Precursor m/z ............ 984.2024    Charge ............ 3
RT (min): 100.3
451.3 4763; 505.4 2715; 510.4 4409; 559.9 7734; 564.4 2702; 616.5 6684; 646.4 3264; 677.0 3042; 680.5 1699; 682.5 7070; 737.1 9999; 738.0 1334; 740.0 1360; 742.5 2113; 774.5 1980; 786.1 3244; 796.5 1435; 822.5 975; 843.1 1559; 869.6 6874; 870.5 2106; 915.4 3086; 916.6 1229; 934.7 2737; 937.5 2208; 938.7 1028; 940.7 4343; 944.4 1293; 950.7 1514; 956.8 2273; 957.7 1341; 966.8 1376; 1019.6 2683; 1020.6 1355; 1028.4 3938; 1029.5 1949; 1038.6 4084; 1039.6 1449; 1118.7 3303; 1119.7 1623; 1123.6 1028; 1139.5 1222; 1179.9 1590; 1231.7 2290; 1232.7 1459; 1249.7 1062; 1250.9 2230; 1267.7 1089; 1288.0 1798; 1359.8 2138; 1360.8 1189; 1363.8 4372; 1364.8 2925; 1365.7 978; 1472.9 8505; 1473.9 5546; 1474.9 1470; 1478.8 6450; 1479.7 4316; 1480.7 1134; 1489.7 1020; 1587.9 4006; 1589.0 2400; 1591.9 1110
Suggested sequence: [+304.2071]-NLNPFEVLQIDPEVTDEEIK[+304.2071], probability 0.99
Modifications: a TMTpro tag on the N-terminus and a TMTpro tag on K20
Formula: C120[13C]14H214N26[15N]4O43
Calculated monoisotopic mass: 2949.5832 Da
Precursor error: +0.7 ppm
Intensity explained: 59%
Termini: one end was not made by the enzyme
Fragment annotation: 451.3 y1, 564.4 y2, 616.5 b8^2, 646.4 b3, 680.5 b9^2, 682.5 y9^2, 737.1 b10^2, 740.0 y10^2, 796.5 y11^2, 822.5 y4, 843.1 b12^2, 937.5 y5, 938.7 y5 M+1, 966.8 y14^2, 1019.6 b6, 1038.6 y6, 1039.6 y6 M+1, 1118.7 b7, 1231.7 b8, 1232.7 b8 M+1, 1249.7 y8-NH3, 1250.9 b19^2, 1359.8 b9, 1360.8 b9 M+1, 1363.8 y9, 1364.8 y9 M+1, 1472.9 b10, 1473.9 b10 M+1, 1478.8 y10, 1479.7 y10 M+1, 1587.9 b11, 1589.0 b11 M+1, 1591.9 y11

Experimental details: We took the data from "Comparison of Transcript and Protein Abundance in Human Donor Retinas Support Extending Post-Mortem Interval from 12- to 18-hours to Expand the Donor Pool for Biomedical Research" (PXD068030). Taxon: Homo sapiens. Experimental condition: material: retina (macular punch inferior to fovea); mixed in multiplex: post-mortem interval 12 h and 18 h, 7 donors; fraction: high pH fraction 27% acetonitrile. Peptides were produced with trypsin as the protease. The mass spectrometer used was Orbitrap Eclipse, with CID as the fragmentation method. Expect fragment mass errors of up to 0.5 m/z.